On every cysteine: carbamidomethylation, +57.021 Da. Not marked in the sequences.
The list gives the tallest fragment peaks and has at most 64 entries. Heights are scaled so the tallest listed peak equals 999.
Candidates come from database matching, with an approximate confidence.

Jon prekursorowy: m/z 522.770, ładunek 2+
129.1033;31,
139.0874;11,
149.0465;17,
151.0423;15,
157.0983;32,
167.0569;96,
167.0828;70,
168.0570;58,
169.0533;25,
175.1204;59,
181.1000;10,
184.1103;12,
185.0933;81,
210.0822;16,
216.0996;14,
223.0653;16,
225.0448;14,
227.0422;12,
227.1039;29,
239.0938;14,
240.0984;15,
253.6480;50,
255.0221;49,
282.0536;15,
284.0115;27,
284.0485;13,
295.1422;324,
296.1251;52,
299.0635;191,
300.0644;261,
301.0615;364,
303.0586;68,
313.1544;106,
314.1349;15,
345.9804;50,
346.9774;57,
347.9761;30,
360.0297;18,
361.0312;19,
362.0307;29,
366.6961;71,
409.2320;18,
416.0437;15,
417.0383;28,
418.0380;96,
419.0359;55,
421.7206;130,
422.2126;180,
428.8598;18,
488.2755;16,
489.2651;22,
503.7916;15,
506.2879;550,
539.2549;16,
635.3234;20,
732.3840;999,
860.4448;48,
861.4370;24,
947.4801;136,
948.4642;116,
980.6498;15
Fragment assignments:
- a2, 157.0983
- b2-H2O, 167.0828
- y1, 175.1204
- b2, 185.0933
- int SQ, 216.0996
- int PE, 227.1039
- y4++, 253.6480
- b3-H2O, 295.1422
- b3-NH3, 296.1251
- b3, 313.1544
- y6++, 366.6961
- y3, 409.2320
- y7-H2O++, 421.7206
- y7-NH3++, 422.2126
- y4-H2O, 488.2755
- y4-NH3, 489.2651
- y4, 506.2879
- b5, 539.2549
- y5, 635.3234
- y6, 732.3840
- y7, 860.4448
- y8, 947.4801
Best match: PSQPEPPHR, probability 0.99
Modifications: none
Monoisotopic mass: 1043.5148 Da
Explained intensity: 61%
Taxon: Homo sapiens
Residues whose order the peaks leave open: P7-H8

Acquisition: The material is from Homo sapiens. The digestion used trypsin. The experiment used HCD for fragmentation.